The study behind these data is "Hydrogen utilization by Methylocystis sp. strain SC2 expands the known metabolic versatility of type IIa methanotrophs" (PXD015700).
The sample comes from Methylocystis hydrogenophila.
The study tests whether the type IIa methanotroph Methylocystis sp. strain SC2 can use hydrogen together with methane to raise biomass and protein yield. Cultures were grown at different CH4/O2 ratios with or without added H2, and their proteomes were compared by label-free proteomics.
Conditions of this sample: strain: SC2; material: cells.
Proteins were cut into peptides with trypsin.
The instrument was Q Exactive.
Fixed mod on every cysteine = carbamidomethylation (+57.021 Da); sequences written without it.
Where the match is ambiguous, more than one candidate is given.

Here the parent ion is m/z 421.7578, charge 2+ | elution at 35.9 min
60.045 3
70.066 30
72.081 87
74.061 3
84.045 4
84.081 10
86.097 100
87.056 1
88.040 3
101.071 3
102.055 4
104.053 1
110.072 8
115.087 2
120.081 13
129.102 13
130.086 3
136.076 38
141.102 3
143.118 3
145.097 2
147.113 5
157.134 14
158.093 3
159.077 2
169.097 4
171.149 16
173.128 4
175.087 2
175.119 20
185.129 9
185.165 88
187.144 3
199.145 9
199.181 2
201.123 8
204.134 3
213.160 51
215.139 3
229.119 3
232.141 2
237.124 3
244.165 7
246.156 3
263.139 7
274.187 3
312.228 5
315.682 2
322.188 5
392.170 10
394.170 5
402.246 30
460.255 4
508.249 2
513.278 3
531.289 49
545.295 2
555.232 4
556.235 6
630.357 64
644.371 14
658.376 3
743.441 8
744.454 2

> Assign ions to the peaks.
175.119: y1 +R, 246.156: y2 +A, 402.246: y4 +GV, 531.289: y5 +E, 630.357: y6 +V, 315.682: y6 2+, 743.441: y7 +L, 213.160: b2 +VL, 312.228: b3 +V, 158.093: y1-NH3, 513.278: y5-H2O, 185.165: a2, 201.123: int(VE-CO), 229.119: int(VE), 72.081: immonium V, 84.045: immonium E-H2O, 86.097: immonium L/I, 102.055: immonium E

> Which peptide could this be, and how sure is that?
VLVEGVAR
Est. probability: 0.99